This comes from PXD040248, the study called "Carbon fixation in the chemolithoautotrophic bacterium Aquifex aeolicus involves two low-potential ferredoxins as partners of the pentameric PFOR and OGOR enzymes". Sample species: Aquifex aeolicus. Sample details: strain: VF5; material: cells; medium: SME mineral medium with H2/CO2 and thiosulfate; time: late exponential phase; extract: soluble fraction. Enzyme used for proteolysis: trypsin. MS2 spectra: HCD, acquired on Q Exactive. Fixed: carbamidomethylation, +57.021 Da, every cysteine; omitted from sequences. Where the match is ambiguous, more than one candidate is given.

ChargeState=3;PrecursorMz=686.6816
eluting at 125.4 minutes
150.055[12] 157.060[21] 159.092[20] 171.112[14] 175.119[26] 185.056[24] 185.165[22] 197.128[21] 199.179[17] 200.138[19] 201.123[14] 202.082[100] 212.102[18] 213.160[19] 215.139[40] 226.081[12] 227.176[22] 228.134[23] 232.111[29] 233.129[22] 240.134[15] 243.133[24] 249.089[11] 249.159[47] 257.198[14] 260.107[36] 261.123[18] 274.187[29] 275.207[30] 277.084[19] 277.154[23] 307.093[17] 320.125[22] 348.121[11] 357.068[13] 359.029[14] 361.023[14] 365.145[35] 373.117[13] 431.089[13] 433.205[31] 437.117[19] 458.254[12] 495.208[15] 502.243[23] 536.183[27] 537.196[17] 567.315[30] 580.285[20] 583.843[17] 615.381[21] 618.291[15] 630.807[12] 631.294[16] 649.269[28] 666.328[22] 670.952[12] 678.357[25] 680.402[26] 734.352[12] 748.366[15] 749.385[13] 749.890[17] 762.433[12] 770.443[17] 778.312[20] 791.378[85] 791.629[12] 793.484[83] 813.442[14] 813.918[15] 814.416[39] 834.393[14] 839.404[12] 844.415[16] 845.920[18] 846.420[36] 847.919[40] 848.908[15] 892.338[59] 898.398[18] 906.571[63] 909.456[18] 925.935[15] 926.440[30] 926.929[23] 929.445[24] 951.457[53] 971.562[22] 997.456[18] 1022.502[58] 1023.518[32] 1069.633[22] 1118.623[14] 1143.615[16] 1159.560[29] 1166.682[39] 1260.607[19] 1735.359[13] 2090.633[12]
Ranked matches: {"M(+15.99)ECVLENPYILIYEKK": "99%"}
Monoisotopic mass: 2057.0213 Da | Explained intensity: 22% | Bond coverage: 12 of 15 | Source protein: Chaperonin GroEL (groEL, O67943) | Protein's organism: Aquifex aeolicus | Measured neutral mass: 2057.023 Da | Order not shown by the fragments: M1-E2, Y13-E14
Ion assignments:
249.09: a2
257.20: y2-18
275.21: y2
277.08: b2
373.12: b3-64
437.12: b3
536.18: b4
567.32: y4
583.84: y9^2
649.27: b5
680.40: y5
778.31: b6
793.48: y6
892.34: b7
906.57: y7
1069.63: y8
1166.68: y9
Apparently also in the isolation window: SNYISYATHASWQFEVR/3 at m/z 686.99, with y1 175.12, b2 202.08, y2 274.19, b3 365.15, y5 678.36, y8 1022.50, y9 1159.56, y10 1260.61